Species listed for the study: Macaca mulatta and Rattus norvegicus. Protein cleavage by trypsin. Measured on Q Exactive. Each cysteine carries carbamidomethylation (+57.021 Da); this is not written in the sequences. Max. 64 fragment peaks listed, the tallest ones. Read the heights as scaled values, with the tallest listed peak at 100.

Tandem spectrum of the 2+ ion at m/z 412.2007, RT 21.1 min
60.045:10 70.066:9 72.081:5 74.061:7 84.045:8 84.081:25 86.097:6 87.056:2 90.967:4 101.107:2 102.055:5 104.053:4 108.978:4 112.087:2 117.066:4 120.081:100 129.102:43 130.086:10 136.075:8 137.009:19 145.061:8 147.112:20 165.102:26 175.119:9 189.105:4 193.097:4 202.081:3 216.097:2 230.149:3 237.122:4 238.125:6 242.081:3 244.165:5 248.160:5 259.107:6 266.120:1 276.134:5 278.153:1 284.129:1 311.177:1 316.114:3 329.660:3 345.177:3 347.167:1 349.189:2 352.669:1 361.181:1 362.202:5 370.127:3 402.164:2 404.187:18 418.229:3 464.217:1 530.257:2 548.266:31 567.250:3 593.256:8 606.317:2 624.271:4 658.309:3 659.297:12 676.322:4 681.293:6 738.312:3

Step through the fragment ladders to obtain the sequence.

Precursor at m/z 412.2007 and 2+, hence neutral mass 822.387 Da.

Take water plus a proton (19.018) as the start and read the y series from the C-terminus:
y1 147.112: +128.094 = K
y2 248.160: +101.048 = T
y3 362.202: +114.042 = N
y? 548.266: +186.064 = possibly W, or A + D, or E + G
y? 676.322: +128.056 = Q
Final y -> MH+: 147.07 = F

Result: FQ(186.064 Da)NTK, incomplete where a mass is shown.

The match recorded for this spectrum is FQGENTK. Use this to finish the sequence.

186.064 Da is GE, whose residues add up to 186.064.
The peptide's calculated mass is 822.387 Da.

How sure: 99%
Labelled peaks: Imm-F 120.081, y(1)-H2O 129.102, y(5) 548.266, Imm-K-NH3 84.081, y(1) 147.112, y(6)-NH3 659.297, y(1)-NH3 130.086, Imm-E-H2O 84.045, Imm-T 74.061, b(2)-NH3 259.107, Imm-E 102.055, y(3) 362.202, y(2) 248.160, b(2) 276.134, y(4)-H2O²⁺ 237.122, y(6) 676.322, y(6)-H2O²⁺ 329.660, y(3)-NH3 345.177, y(2)-H2O 230.149, y(6)-H2O 658.309, int(NT) 216.097, int(GENT) 402.164, y(5)-H2O 530.257, Imm-K 101.107, Imm-N 87.056, y(5)-NH3²⁺ 266.120